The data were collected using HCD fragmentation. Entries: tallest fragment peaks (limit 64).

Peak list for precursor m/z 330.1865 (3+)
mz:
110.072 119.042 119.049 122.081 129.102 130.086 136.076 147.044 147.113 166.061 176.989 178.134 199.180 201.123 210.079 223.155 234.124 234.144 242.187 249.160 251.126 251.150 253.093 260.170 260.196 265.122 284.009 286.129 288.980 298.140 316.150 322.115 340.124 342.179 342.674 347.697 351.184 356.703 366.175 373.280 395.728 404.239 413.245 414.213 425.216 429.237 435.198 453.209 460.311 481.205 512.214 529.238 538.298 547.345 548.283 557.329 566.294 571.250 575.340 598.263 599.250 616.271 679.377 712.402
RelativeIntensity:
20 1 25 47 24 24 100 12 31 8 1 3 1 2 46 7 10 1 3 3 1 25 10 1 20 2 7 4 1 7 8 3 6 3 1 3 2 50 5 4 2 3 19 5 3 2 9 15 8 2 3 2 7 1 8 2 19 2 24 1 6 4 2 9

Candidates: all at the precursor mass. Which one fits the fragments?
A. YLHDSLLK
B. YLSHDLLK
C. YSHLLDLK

A, which is YLHDSLLK. Counting the matched b and y ions gives 12 for A, 8 for B and 4 for C.

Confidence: high
Peak identities:
m/z 147.113: y1 +K
m/z 260.196: y2 +L
m/z 373.280: y3 +L
m/z 460.311: y4 +S
m/z 575.340: y5 +D
m/z 712.402: y6 +H
m/z 356.703: y6^2+
m/z 413.245: y7^2+ +L
m/z 414.213: b3 +YLH
m/z 529.238: b4 +D
m/z 265.122: b4^2+
m/z 616.271: b5 +S
m/z 129.102: y1-H2O
m/z 130.086: y1-NH3
m/z 242.187: y2-H2O
m/z 557.329: y5-H2O
m/z 347.697: y6-H2O^2+
m/z 404.239: y7-H2O^2+
m/z 598.263: b5-H2O
m/z 249.160: a2
m/z 201.123: internal-SL
m/z 223.155: internal-LH-CO
m/z 251.150: internal-LH
m/z 253.093: internal-HD
m/z 298.140: internal-DSL-H2O
m/z 316.150: internal-DSL
m/z 322.115: internal-HDS-H2O
m/z 340.124: internal-HDS
m/z 366.175: internal-LHD
m/z 453.209: internal-LHDS
m/z 110.072: imm(H)
m/z 136.076: imm(Y)